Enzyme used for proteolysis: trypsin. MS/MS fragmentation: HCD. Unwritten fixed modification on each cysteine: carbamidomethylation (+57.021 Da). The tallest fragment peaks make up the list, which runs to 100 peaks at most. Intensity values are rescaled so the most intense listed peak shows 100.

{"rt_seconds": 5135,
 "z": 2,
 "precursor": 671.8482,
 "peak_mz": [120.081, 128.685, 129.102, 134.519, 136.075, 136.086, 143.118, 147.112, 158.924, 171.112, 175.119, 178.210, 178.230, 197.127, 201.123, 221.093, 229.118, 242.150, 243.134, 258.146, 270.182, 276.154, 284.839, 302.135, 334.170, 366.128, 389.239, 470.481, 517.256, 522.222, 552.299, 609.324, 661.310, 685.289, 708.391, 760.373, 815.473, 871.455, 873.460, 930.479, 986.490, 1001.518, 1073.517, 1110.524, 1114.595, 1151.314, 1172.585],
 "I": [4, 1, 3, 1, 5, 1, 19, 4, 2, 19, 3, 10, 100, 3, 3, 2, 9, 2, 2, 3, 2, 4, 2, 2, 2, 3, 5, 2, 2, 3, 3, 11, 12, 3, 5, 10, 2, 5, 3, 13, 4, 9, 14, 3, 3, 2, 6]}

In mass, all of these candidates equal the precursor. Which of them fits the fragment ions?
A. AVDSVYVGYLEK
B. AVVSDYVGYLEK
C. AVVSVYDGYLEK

B, AVVSDYVGYLEK.

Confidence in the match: high
Peak labels: 129.102 y1-H2O, 136.075 imm. Y, 143.118 a2, 147.112 y1, 171.112 b2, 258.146 y2-H2O, 270.182 b3, 276.154 y2, 302.135 int VSD, 366.128 int SDY, 389.239 y3, 552.299 y4, 609.324 y5, 708.391 y6, 871.455 y7, 986.490 y8, 1073.517 y9, 1172.585 y10